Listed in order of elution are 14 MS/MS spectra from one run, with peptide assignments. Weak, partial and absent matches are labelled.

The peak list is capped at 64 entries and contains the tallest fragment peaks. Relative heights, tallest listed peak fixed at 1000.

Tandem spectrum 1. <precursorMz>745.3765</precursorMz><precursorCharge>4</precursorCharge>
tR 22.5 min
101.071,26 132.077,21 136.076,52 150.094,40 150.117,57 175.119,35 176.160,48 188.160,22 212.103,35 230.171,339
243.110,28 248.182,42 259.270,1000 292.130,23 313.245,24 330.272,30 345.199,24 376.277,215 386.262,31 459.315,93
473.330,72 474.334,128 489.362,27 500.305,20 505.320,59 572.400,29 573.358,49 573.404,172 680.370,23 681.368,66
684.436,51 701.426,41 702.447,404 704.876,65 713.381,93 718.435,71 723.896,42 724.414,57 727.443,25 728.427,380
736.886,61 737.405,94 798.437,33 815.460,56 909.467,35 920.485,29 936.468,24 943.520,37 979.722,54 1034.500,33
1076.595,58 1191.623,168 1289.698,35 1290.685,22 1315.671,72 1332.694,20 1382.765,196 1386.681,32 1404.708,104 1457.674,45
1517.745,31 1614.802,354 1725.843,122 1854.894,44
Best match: [TMT6plex]-GNVVNSIYN[Deamidated]YPTHQTFFSSSEK[TMT6plex]
Confidence: about even, 45%
Competing matches: none close
Observed mass: 2977.477 Da
Identified fragments: 101.07: immonium Q, 136.08: immonium Y, 230.17: tag ion, 376.28: y1, 500.31: b3, 505.32: y2, 909.47: b14++, 1076.60: b8, 1191.62: b9

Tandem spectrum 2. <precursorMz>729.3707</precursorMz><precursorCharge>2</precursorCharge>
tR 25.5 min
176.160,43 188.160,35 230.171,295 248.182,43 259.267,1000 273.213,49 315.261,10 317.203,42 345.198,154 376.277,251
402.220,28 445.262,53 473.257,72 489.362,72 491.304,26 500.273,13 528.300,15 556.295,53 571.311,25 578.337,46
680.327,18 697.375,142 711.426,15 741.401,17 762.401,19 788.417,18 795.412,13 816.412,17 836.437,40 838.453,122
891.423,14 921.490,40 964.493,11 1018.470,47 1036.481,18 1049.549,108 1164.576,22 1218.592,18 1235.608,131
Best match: [TMT6plex]-N[Deamidated]GAM[Oxidation]PYSDK[TMT6plex]
Confidence: almost certain, 99%
Competing matches: none close
Observed mass: 1456.727 Da
Identified fragments: 230.17: tag ion, 317.20: a1, 345.20: b1, 376.28: y1, 402.22: b2, 445.26: a3, 473.26: b3, 491.30: y2, 556.30: b4-CH4SO, 578.34: y3, 697.38: precursor-CH4SO++, 741.40: y4, 816.41: b6-CH4SO, 838.45: y5, 921.49: y6-CH4SO, 1018.47: b8-CH4SO, 1049.55: y8-CH4SO

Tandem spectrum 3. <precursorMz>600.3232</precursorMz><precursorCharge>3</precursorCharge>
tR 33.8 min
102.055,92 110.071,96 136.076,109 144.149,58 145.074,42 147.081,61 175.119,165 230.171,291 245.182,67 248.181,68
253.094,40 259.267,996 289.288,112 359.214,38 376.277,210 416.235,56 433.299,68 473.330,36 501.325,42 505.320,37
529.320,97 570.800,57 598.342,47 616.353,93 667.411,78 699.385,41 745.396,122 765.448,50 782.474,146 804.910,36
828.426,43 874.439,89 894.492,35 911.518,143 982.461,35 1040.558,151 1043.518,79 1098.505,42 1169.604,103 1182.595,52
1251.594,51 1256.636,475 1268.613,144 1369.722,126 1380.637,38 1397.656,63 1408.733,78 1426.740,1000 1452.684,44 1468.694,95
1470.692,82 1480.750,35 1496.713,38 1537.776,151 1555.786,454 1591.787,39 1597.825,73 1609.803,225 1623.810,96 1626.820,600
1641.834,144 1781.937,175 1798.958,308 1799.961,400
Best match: [TMT6plex]-EAISDLEEREK[TMT6plex] with a sodium ion in place of a proton (+21.982 Da); the site is not settled
Confidence: about even, 40%
Competing matches: none close
Observed mass: 1797.948 Da
Identified fragments: 102.06: immonium E, 230.17: tag ion, 359.21: b1, 376.28: y1, 505.32: y2, 745.40: b5, 1169.60: y7, 1256.64: y8, 1369.72: y9, 1798.96: precursor, 1799.96: precursor iso1

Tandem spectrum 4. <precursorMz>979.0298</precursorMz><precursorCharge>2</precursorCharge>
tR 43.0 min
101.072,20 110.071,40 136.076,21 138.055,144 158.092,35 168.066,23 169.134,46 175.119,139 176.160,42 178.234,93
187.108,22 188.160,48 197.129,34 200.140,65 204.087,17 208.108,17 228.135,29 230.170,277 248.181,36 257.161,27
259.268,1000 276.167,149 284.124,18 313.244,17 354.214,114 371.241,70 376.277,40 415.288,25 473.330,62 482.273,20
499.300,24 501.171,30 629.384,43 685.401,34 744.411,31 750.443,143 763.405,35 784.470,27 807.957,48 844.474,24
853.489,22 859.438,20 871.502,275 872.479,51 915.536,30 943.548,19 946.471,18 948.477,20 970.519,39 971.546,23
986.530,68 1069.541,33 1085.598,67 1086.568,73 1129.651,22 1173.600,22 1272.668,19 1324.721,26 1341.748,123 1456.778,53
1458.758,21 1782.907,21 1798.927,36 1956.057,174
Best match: NLDDGK[TMT6plex]VDSVSVQPVR
Confidence: almost certain, 99%
Competing matches: none close
Observed mass: 1956.045 Da
Identified fragments: 101.07: immonium Q, 158.09: y1-NH3, 175.12: y1, 200.14: a2, 228.14: b2, 230.17: tag ion, 257.16: y2-NH3, 354.21: y3-NH3, 371.24: y3, 482.27: y4-NH3, 499.30: y4, 629.38: int DGK[TMT6plex]V, 685.40: y6, 750.44: y12++, 784.47: y7, 807.96: y13++, 844.47: a6, 853.49: y8-H2O, 871.50: y8, 872.48: b6, 943.55: a7, 970.52: precursor-NH3++, 971.55: b7, 986.53: y9, 1069.54: b8-NH3, 1085.60: y10, 1086.57: b8, 1173.60: b9, 1272.67: b10, 1458.76: b12

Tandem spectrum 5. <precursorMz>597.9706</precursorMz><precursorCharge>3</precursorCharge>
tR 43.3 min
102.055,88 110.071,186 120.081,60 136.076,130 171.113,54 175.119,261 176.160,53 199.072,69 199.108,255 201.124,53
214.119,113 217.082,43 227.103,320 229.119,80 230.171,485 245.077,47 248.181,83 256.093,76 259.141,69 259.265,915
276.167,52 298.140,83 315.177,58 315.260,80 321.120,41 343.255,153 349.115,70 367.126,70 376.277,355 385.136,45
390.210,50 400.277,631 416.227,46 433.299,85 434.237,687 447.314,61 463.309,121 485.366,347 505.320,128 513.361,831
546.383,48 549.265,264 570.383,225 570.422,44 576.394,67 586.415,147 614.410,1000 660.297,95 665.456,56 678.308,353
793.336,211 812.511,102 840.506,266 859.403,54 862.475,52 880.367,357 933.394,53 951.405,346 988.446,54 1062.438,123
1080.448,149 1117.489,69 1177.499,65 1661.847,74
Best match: [TMT6plex]-LGITPEASDEDGTTR selected as M+1
Confidence: almost certain, 99%
Competing matches: none close
Observed mass: 1790.890 Da (M+1 peak)
Identified fragments: 102.06: immonium E, 171.11: int GI, 175.12: y1, 199.11: int TP, 217.08: int DE-CO, 227.10: int PE, 230.17: tag ion, 245.08: int DE, 259.14: y2-NH3, 276.17: y2, 298.14: int PEA, 315.26: a1, 343.26: b1, 400.28: b2, 416.23: y4-H2O, 434.24: y4, 485.37: a3, 513.36: b3, 549.27: y5, 586.42: a4, 614.41: b4, 660.30: y6-H2O, 678.31: y6, 793.34: y7, 812.51: a6, 840.51: b6, 880.37: y8, 933.39: y9-H2O, 951.41: y9, 1062.44: y10-H2O, 1080.45: y10, 1177.50: y11

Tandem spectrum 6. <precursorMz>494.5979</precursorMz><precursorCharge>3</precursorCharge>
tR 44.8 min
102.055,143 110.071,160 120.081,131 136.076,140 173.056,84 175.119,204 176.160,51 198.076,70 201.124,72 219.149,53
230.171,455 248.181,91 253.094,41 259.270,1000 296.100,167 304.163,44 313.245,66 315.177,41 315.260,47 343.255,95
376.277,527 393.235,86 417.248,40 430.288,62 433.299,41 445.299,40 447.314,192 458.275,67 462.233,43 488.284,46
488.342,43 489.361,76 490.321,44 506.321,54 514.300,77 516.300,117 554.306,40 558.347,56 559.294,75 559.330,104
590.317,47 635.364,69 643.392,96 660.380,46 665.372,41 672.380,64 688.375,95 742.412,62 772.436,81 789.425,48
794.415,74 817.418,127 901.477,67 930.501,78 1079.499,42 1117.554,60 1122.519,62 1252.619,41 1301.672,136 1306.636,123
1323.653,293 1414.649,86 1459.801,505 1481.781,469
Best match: no peptide assigned
Observed mass: 1480.772 Da

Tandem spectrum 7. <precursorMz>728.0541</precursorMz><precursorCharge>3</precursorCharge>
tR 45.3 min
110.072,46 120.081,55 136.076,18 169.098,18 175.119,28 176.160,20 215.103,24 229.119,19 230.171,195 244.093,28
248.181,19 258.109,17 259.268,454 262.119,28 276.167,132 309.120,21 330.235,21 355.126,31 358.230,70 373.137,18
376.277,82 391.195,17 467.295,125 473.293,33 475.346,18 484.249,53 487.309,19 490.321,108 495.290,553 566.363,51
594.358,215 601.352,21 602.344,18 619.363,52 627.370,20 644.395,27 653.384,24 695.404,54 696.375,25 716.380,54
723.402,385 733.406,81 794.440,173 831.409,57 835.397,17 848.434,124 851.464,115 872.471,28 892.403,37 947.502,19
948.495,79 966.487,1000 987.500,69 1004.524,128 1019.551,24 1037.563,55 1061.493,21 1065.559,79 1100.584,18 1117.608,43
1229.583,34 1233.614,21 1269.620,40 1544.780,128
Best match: [TMT6plex]-GAHVEAGDVLGVN[Deamidated]NEK[TMT6plex]N
Confidence: highly likely, 95%
Competing matches: none close
Observed mass: 2181.140 Da
Identified fragments: 110.07: immonium H, 215.10: int DV, 229.12: int VE, 230.17: tag ion, 244.09: int NE, 258.11: int EAG, 330.24: a2, 358.23: b2, 373.14: int EAGD, 467.30: a3, 473.29: y2-NH3, 487.31: int EK[TMT6plex], 490.32: y2, 495.29: b3, 566.36: a4, 594.36: b4, 601.35: y3-H2O, 619.36: y3, 695.40: a5, 716.38: y4-NH3, 723.40: b5, 733.41: y4, 794.44: b6, 831.41: y5-NH3, 848.43: y5, 851.46: b7, 947.50: y6, 948.50: y16++, 966.49: b8, 987.50: y7-NH3, 1004.52: y7, 1037.56: a9, 1065.56: b9, 1100.58: y8-NH3, 1117.61: y8

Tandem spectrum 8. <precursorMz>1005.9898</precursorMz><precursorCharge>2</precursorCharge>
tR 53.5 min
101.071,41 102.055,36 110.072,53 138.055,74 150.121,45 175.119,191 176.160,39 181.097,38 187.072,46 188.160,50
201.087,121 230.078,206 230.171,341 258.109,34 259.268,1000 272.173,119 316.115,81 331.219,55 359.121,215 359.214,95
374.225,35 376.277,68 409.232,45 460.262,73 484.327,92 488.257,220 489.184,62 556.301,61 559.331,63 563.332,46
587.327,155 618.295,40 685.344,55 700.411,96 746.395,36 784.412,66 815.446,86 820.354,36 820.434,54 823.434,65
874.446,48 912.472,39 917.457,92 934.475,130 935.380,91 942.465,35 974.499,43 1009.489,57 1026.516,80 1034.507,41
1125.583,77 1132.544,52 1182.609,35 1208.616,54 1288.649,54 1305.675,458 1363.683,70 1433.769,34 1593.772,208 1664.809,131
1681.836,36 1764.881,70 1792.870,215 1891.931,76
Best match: [TMT6plex]-EEVLN[Deamidated]M[Oxidation]N[Deamidated]NQEFLQR
Confidence: about even, 55%
Competing matches: [TMT6plex]-EEVLNM[Oxidation]N[Deamidated]NQEFLQR selected as M+1 (about even, 40%)
Observed mass: 2009.965 Da
Identified fragments for the leading candidate: 101.07: immonium Q, 102.06: immonium E, 175.12: y1, 230.17: tag ion, 331.22: a1, 359.21: b1, 460.26: a2, 488.26: b2, 559.33: a3, 563.33: y4, 587.33: b3, 700.41: b4, 820.43: y6, 917.46: y7-NH3, 934.48: y7, 1132.54: y9-CH4SO

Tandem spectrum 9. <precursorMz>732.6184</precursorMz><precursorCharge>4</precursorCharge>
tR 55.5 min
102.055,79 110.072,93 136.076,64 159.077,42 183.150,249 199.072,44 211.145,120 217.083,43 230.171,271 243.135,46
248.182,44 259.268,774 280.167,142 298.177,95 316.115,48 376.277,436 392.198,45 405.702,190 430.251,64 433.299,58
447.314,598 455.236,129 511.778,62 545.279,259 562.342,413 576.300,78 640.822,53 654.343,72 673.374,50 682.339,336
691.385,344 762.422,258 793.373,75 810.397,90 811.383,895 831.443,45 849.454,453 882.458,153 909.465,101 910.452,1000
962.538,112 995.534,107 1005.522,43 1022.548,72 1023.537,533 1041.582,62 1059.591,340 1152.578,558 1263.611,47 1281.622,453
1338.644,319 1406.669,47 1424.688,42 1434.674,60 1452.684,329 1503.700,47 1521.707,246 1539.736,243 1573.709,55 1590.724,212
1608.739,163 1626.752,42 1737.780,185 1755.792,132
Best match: [TMT6plex]-AEN[Deamidated]HEVIEEGNSSELPLSAEDAK[TMT6plex]
Confidence: highly likely, 85%
Competing matches: [TMT6plex]-AENHEVIEEGN[Deamidated]SSELPLSAEDAK[TMT6plex] (less likely, 15%)
The site of the modification is ambiguous.
Observed mass: 2926.444 Da
Identified fragments for the leading candidate: 102.06: immonium E, 110.07: immonium H, 159.08: int SA, 183.15: int LP-CO, 199.07: int SE-H2O, 211.15: int LP, 217.08: int SE, 230.17: tag ion, 243.14: int IE, 280.17: int PLS-H2O, 298.18: int PLS, 316.12: int EEG, 376.28: y1, 430.25: b2, 447.31: y2, 545.28: b3, 562.34: y3, 654.34: a4, 673.37: y4-H2O, 682.34: b4, 691.39: y4, 762.42: y5, 793.37: b5-H2O, 811.38: b5, 831.44: y6-H2O, 849.45: y6, 882.46: a6, 910.45: b6, 962.54: y7, 995.53: a7, 1005.52: b7-H2O, 1023.54: b7, 1041.58: y8-H2O, 1059.59: y8, 1152.58: b8, 1263.61: b9-H2O, 1281.62: b9, 1338.64: b10, 1424.69: a11, 1434.67: b11-H2O, 1452.68: b11, 1521.71: b12-H2O, 1608.74: b13-H2O, 1626.75: b13, 1737.78: b14-H2O, 1755.79: b14

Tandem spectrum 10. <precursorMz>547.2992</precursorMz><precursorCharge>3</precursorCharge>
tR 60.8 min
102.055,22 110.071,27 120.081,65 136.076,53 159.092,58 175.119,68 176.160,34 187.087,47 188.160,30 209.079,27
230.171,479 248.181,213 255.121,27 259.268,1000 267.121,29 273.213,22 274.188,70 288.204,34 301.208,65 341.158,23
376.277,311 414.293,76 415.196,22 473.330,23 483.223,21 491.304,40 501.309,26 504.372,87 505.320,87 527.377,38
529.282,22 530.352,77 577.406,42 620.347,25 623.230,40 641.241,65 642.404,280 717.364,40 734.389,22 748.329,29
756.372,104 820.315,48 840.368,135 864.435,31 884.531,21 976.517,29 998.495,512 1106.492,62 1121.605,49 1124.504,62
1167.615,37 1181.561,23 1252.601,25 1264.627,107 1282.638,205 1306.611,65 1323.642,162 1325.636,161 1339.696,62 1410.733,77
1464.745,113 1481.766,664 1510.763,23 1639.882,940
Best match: [TMT6plex]-ALIDIENEDK[TMT6plex] with a sodium ion in place of a proton (+21.982 Da) (unlocalised)
Confidence: highly likely, 90%
Competing matches: none close
Observed mass: 1638.876 Da
Identified fragments: 102.06: immonium E, 230.17: tag ion, 273.21: a1, 301.21: b1, 376.28: y1, 414.29: b2, 491.30: y2, 527.38: b3, 620.35: y3, 642.40: b4, 717.36: y4-NH3, 734.39: y4, 998.50: y6, 1264.63: b9, 1339.70: y9

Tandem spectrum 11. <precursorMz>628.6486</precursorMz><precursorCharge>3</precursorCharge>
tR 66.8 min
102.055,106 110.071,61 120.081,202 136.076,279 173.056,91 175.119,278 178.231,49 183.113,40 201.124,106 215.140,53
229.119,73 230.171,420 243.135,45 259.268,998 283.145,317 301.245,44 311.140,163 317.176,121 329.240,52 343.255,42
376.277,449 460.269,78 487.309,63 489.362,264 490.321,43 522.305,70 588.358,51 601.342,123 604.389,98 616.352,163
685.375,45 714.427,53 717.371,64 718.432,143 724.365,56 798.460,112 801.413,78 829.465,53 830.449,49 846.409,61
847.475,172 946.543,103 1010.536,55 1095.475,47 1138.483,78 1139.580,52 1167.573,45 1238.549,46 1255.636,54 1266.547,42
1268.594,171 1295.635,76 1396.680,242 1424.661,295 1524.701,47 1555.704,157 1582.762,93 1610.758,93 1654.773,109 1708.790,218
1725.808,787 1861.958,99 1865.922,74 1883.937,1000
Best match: [TMT6plex]-VGTELSAEEQEWVR + a sodium ion in place of a proton (+21.982 Da) (site open)
Confidence: highly likely, 90%
Competing matches: none close
Observed mass: 1882.924 Da
Identified fragments: 102.06: immonium E, 175.12: y1, 230.17: tag ion, 301.25: a1, 329.24: b1, 460.27: y3, 487.31: b3, 588.36: a4, 616.35: b4, 717.37: y5, 798.46: b6-H2O, 846.41: y6, 1138.48: y9-NH3, 1139.58: a9, 1167.57: b9, 1268.59: y10, 1295.64: b10, 1555.70: y13, 1582.76: a12, 1610.76: b12, 1883.94: precursor

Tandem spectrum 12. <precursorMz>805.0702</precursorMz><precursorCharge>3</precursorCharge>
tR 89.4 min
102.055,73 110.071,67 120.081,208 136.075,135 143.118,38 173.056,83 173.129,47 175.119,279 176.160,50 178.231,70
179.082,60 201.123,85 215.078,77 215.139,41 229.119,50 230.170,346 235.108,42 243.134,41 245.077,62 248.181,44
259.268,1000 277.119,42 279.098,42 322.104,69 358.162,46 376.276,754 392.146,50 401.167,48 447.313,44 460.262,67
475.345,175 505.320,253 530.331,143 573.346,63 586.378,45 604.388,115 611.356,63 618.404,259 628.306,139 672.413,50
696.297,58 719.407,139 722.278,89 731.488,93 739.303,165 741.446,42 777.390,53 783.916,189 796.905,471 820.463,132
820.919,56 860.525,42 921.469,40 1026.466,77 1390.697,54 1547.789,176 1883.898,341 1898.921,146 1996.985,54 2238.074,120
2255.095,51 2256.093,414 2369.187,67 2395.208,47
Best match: none found
Observed mass: 2412.189 Da

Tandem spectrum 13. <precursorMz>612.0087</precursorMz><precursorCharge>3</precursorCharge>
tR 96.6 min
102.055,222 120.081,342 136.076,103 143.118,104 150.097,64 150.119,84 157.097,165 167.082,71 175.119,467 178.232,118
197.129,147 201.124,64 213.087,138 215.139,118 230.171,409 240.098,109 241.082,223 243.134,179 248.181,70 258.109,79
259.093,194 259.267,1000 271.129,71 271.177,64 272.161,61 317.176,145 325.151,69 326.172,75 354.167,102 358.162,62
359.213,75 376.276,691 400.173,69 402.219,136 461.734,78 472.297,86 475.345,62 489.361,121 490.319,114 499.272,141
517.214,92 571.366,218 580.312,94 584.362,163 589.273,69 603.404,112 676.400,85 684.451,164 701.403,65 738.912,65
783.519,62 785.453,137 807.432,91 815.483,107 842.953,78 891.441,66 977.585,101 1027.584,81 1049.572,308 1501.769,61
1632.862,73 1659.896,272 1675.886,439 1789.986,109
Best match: [TMT6plex]-EIVLVEDILTPADR plus a sodium ion in place of a proton (+21.982 Da), site not determined
Confidence: highly likely, 90%
Competing matches: none close
Observed mass: 1833.004 Da
Identified fragments: 102.06: immonium E, 175.12: y1, 230.17: tag ion, 359.21: b1, 461.73: y8++, 472.30: b2, 571.37: b3, 684.45: b4, 783.52: b5, 785.45: y7, 1049.57: b7, 1659.90: b13

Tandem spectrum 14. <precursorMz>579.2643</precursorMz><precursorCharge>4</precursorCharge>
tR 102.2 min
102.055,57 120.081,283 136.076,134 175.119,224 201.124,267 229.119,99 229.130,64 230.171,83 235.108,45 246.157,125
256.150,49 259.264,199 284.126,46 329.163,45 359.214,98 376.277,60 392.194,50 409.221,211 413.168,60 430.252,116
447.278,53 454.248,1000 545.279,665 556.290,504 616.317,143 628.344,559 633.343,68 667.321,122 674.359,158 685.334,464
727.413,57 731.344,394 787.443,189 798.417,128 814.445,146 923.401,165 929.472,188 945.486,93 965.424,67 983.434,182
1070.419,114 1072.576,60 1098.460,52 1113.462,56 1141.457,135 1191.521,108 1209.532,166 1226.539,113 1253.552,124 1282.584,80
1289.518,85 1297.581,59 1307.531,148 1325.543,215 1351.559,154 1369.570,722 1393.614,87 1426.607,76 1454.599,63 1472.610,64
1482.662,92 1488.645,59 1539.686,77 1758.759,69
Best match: [TMT6plex]-EADADTAEAIDFLEFYAR + a calcium ion in place of two protons (+37.947 Da) (site open)
Confidence: highly likely, 90%
Competing matches: none close
Observed mass: 2313.028 Da
Identified fragments: 102.06: immonium E, 120.08: immonium F, 136.08: immonium Y, 175.12: y1, 229.13: y2-NH3, 230.17: tag ion, 235.11: int YA, 246.16: y2, 359.21: b1, 392.19: y3-NH3, 409.22: y3, 430.25: b2, 545.28: b3, 556.29: y4, 616.32: b4, 667.32: y5-H2O, 685.33: y5, 731.34: b5, 798.42: y6, 945.49: y7, 1098.46: y8, 1282.58: y10, 1351.56: b11-H2O, 1369.57: b11, 1393.61: y11-H2O, 1482.66: y12, 1758.76: b14

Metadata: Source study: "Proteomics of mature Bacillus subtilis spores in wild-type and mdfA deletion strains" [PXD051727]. Source species: Bacillus subtilis PY79. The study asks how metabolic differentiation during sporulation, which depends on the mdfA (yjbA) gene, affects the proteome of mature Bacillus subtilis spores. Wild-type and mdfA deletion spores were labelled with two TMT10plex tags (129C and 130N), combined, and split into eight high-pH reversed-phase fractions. Experimental condition: strain: PY79; material: mature spores; extract: high pH reversed-phase peptide fraction; fraction: 1. Digestion: trypsin. The instrument was Orbitrap Fusion.